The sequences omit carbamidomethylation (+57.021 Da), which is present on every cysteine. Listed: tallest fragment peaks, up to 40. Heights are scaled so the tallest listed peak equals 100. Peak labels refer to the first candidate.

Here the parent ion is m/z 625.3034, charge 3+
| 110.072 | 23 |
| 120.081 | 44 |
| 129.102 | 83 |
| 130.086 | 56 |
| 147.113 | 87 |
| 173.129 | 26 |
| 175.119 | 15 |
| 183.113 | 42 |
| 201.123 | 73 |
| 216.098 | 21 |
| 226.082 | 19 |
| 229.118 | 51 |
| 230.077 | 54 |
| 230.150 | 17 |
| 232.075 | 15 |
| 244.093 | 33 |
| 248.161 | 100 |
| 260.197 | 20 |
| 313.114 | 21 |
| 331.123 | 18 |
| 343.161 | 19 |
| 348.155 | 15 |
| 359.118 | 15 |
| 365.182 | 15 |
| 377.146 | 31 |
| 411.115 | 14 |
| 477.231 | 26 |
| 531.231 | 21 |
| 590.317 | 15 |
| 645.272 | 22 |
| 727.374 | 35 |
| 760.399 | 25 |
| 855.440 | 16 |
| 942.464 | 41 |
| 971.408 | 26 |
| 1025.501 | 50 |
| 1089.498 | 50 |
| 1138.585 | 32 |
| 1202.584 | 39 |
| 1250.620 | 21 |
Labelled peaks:
| m/z | ion |
|---|---|
| 147.113 | y1 |
| 248.161 | y2 |
| 477.231 | y4 |
| 590.317 | y5 |
| 727.374 | y6 |
| 855.440 | y7 |
| 942.464 | y8 |
| 1089.498 | y9 |
| 1202.584 | y10 |
| 229.118 | b2 |
| 343.161 | b3 |
| 129.102 | y1-H2O |
| 130.086 | y1-NH3 |
| 230.150 | y2-H2O |
| 1025.501 | y9-CH4SO |
| 1138.585 | y10-CH4SO |
| 201.123 | a2 |
| 216.098 | internal SQ |
| 226.082 | internal NE-H2O |
| 230.077 | internal DN |
| 244.093 | internal NE |
| 313.114 | internal NES-H2O |
| 331.123 | internal NES |
| 359.118 | internal DNE |
| 110.072 | immonium H |
Proposed peptide: LDNESLIM[Oxidation]SQHLNDTK (99%)
PTMs: oxidation on M8; Theoretical neutral mass: 1872.8887 Da; Precursor error: -0.2 ppm; Matched intensity: 74%; Measured neutral mass: 1872.888 Da

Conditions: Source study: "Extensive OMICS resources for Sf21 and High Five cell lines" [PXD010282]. Organisms in this study: Spodoptera frugiperda and Trichoplusia ni. Enzyme used for proteolysis: trypsin. Processing: isotope clusters collapsed and converted to charge 1; other peaks left as measured.